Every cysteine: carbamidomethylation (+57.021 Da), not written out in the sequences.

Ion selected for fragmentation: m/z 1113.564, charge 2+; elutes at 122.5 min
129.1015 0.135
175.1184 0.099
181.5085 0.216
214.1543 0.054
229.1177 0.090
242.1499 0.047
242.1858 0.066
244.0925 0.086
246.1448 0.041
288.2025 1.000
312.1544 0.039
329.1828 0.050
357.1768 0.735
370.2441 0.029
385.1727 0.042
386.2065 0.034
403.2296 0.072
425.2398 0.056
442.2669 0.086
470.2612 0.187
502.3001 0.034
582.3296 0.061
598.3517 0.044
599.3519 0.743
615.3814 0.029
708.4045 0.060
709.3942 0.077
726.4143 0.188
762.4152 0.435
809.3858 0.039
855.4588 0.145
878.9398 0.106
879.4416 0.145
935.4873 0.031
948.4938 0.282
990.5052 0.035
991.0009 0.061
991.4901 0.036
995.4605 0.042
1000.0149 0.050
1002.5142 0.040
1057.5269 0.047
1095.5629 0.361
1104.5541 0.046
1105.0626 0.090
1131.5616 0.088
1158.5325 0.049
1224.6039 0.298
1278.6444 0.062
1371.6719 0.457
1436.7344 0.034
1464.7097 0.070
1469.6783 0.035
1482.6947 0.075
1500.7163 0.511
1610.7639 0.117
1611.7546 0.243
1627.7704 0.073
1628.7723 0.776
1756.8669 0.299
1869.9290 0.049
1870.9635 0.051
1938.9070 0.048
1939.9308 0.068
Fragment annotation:
- y2, 288.2025
- y12, 1628.7723
- y5, 599.3519
- b3, 357.1768
- y11, 1500.7163
- y10, 1371.6719
- y6, 762.4152
- y8, 1095.5629
- y13, 1756.8669
- y9, 1224.6039
- y7, 948.4938
- y12-17, 1611.7546
- b6, 726.4143
- b4, 470.2612
- b7, 855.4588
- y13^2 isotope, 879.4416
- b12-17, 1610.7639
- y13^2, 878.9398
- y1, 175.1184
- b2, 229.1177
- precursor-17^2, 1105.0626
- b9, 1131.5616
- a4, 442.2669
- internal DQ, 244.0925
- b6-17, 709.3942
- y11-18, 1482.6947
- b12, 1627.7704
- y3, 403.2296
- b11, 1464.7097
- internal LK, 242.1858
- b10, 1278.6444
- y15-17^2, 991.0009
- y5-17, 582.3296
- b6-18, 708.4045
- internal PVDL, 425.2398
- internal QL-28, 214.1543
- a3, 329.1828
- b15, 1938.9070
- internal QL, 242.1499
- precursor-18^2, 1104.5541
- b5, 598.3517
- b8, 1002.5142
- internal PVD, 312.1544
- y15-18^2, 990.5052
- y4, 502.3001
- y3-17, 386.2065
- y14^2, 935.4873
- internal QLK, 370.2441
Putative peptide: LDQLKQEFEFWYPVDLR (firm, 99%)
Molecular formula: C106H152N24O29
Theoretical neutral mass: 2225.1157 Da
Share of listed intensity explained: 90%
Cleavages seen: 15 of 16
Organism: Homo sapiens
Precursor neutral mass: 2225.113 Da
Order not fixed by the main ion series: L1-D2

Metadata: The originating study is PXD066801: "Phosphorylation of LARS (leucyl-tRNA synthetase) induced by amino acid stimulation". The analysed material came from Homo sapiens. Digestion of the proteins employed trypsin. These spectra were measured on Orbitrap Eclipse.